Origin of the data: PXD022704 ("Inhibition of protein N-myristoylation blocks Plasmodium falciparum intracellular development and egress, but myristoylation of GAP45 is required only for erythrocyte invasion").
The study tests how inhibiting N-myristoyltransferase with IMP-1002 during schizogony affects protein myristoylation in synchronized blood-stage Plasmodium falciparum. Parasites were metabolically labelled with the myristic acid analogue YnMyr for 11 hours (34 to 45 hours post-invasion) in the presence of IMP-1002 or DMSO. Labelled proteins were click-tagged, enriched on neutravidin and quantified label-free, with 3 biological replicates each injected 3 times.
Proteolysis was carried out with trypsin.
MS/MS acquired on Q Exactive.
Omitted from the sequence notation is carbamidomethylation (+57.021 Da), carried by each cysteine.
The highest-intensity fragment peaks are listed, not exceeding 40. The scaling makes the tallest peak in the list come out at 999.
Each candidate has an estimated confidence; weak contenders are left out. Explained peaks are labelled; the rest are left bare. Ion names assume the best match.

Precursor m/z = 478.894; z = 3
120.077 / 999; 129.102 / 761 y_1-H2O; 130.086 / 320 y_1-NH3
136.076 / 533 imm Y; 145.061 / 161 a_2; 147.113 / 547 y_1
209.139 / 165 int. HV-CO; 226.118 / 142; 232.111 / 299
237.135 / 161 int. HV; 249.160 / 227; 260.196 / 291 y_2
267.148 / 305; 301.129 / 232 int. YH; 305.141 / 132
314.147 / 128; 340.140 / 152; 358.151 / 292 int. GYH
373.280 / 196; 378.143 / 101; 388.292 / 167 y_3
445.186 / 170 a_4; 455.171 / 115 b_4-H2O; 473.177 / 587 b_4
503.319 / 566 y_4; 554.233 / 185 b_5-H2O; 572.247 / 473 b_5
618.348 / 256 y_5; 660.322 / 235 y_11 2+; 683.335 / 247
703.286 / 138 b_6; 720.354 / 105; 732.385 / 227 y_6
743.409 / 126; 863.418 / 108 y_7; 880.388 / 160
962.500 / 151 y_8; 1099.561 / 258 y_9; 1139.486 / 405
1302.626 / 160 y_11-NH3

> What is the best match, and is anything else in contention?
N[Deamidated]GYHVMNDDKLK
Estimated confidence: near certain, 99%
Not ruled out: n/a